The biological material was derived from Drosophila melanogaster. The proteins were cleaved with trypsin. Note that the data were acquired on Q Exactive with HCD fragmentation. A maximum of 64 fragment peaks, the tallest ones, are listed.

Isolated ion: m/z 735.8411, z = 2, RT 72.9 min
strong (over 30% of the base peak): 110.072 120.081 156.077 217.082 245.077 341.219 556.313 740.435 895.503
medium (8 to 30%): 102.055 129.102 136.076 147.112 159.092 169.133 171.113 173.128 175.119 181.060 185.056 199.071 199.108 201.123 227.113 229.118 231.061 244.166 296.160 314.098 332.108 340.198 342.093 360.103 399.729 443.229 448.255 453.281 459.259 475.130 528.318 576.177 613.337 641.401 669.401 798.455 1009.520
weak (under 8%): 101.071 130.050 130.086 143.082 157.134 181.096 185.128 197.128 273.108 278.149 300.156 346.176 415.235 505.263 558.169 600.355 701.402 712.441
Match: DEDDTPPTFILAH
Certainty: 0.99
Error: +0.1 ppm
Explained intensity: 64%
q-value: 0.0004
Termini: one end was not made by the enzyme
Order not shown by the fragments: D1-E2
Annotation: 217.08 = a2+; 895.50 = y8+; 245.08 = b2+; 156.08 = y1+; 120.08 = imm(F); 110.07 = imm(H); 556.31 = internal PPTFI; 448.26 = y8++; 332.11 = a3+; 669.40 = internal PPTFIL; 360.10 = b3+; 102.06 = imm(E); 443.23 = internal PPTF; 340.20 = y3+; 798.46 = y7+; 227.11 = y2+; 576.18 = b5+; 342.09 = b3-H2O+; 231.06 = internal DD; 296.16 = internal TPP; 475.13 = b4+; 199.11 = internal TP; 459.26 = internal PTFI; 171.11 = internal TP-CO; 453.28 = y4+; 399.73 = y7++; 346.18 = internal PTF; 185.13 = internal LA; 558.17 = b5-H2O+; 278.15 = internal TPP-H2O; 600.36 = y5+; 181.10 = internal TP-H2O; 701.40 = y6+; 157.13 = internal LA-CO